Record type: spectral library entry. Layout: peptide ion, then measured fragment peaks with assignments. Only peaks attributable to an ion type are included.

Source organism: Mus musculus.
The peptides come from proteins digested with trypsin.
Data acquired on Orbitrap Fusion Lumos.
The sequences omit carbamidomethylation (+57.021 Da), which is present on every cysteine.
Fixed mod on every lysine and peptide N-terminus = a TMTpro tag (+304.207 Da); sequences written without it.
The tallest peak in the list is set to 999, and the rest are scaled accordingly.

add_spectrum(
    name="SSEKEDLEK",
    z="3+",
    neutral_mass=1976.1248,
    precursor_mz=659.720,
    peaks=[(392.248,234,"b1"),(451.322,999,"y1"),(580.362,453,"y2"),(693.446,598,"y3"),(808.471,348,"y4")]
)
Estimated confidence: very strong, 99%

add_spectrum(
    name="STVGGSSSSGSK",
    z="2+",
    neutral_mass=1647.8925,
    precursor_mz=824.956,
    peaks=[(305.217,493,"tag ion"),(392.249,727,"b1"),(451.322,364,"y1"),(493.296,898,"b2"),(538.356,329,"y2"),(564.377,423,"a3"),(592.362,514,"b3"),(595.378,516,"y3"),(682.405,492,"y4"),(793.446,472,"b6"),(1000.532,559,"y8"),(1057.552,999,"y9")]
)
Estimated confidence: very strong, 99%

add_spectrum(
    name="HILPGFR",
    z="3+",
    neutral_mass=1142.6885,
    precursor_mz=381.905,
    peaks=[(110.072,149,"immonium H"),(120.081,105,"immonium F"),(155.082,141,"internal PG"),(158.093,70,"y1-NH3"),(175.120,188,"y1"),(221.641,221,"b1²⁺"),(238.636,74,"y4²⁺"),(302.151,45,"internal PGF"),(305.165,39,"y2-NH3"),(305.216,148,"tag ion"),(322.190,28,"y2"),(362.185,86,"y3-NH3"),(379.210,136,"y3"),(414.281,311,"a1"),(442.275,999,"b1"),(459.237,138,"y4-NH3"),(476.264,585,"y4"),(527.367,43,"a2"),(555.366,83,"b2"),(589.349,94,"y5"),(702.428,24,"y6")]
)
Estimated confidence: very strong, 99%